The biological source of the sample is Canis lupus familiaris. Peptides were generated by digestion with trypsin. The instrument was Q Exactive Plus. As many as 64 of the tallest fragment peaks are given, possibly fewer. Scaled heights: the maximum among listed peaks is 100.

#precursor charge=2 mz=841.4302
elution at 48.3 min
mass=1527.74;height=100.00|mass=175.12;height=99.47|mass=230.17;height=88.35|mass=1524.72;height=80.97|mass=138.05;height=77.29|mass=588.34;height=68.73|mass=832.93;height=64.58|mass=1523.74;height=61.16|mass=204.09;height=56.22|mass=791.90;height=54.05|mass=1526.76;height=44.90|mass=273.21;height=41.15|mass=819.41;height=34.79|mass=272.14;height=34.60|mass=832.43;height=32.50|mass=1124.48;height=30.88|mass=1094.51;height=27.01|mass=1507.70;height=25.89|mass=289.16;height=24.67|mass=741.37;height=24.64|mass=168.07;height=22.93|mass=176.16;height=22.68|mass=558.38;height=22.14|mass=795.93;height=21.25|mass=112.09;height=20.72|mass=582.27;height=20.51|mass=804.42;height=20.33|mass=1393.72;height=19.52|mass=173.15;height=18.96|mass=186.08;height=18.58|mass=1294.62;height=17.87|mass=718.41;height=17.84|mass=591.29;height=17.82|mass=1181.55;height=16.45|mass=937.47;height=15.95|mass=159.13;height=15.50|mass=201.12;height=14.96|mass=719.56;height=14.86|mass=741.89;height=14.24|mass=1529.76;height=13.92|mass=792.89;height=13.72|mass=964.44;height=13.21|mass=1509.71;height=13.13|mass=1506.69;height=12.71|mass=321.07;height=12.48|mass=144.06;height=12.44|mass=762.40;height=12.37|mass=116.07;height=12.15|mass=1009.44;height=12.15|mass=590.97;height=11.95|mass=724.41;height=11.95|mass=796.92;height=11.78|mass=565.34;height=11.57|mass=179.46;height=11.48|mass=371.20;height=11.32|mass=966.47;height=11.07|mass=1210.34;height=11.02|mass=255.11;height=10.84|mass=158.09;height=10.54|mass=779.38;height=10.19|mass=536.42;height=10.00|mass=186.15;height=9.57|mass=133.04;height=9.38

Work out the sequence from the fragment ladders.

The uncharged mass of the precursor at m/z 841.4302 (2+) is 1680.846 Da.

y series, read from the C-terminus, starting from water plus a proton (19.018):
y1 175.12: +156.10 = R
y2 289.16: +114.04 = N
y(n) 588.34: +299.18 = a gap, perhaps L/I + W
y(n) 804.42: +216.08 = a gap, perhaps D + T, or E + S
y(n) 964.44: +160.02 = C(+57.02)
y(n) 1124.48: +160.04 = C(+57.02)
Mass difference, last y ion to MH+: 557.37 = residues left unassigned

The b series is read from the N-terminus and starts from a proton (1.007):
b2 201.12: +200.11 = a gap, perhaps L/I + S, or T + V
b3 558.38: +357.26 = K(+229.16)
b4 718.41: +160.03 = C(+57.02)
b(n) 1094.51: +376.10 = residues left unassigned
b(n) 1181.55: +87.04 = S
b(n) 1294.62: +113.07 = L/I
End of the b ladder to MH+ - H2O: 369.22 = residues left unassigned

Between the cleavages of b 1294.62 and y 289.16, by the precursor mass: 99.08 = V

Together the steps give [200.11 Da]K[TMT6plex]C[Carbamidomethyl]C[Carbamidomethyl][216.08 Da]SLVNR, with each open stretch written as its mass. Leu and Ile weigh the same, so both are written L.

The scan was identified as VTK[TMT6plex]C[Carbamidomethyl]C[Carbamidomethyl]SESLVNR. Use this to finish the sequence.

200.11 Da is VT, whose residues add up to 200.116.
216.08 Da is SE, whose residues add up to 216.075.
Its calculated mass is 1680.849 Da, and the precursor gives 1680.846.

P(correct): 99%
Annotation: [(112.09, "immonium R-NH3"), (133.04, "immonium C(cam)"), (158.09, "y1-NH3"), (175.12, "y1"), (201.12, "b2"), (230.17, "cleaved tag"), (272.14, "y2-NH3"), (289.16, "y2"), (371.20, "y3-NH3"), (558.38, "b3"), (582.27, "b8-H2O++"), (588.34, "y5"), (718.41, "b4"), (741.37, "y10++"), (791.90, "y11++"), (804.42, "y7"), (832.43, "precursor-H2O++"), (832.93, "precursor-NH3++"), (964.44, "y8"), (1094.51, "b7"), (1124.48, "y9"), (1181.55, "b8"), (1294.62, "b9"), (1393.72, "b10")]